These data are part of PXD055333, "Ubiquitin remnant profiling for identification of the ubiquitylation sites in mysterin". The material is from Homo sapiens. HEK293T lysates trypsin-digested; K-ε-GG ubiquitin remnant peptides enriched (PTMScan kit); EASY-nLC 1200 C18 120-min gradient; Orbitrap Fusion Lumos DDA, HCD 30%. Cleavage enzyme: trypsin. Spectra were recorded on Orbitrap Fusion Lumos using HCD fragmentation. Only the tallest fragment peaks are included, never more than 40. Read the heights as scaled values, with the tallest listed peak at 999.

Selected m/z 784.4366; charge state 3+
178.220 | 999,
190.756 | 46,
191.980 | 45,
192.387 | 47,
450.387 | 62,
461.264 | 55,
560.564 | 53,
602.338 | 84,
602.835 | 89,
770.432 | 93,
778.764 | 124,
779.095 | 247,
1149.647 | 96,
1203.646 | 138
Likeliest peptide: [Gln->pyro-Glu]-QVRPVTEK[GG]LPANHPLLTGQR (possible)
Measured neutral mass: 2350.288 Da
Marked peaks: 779.10 precursor-17^3+ M+1; 1203.65 y11; 778.76 precursor-17^3+; 602.84 y11^2+ M+1; 602.34 y11^2+; 461.26 y8^2+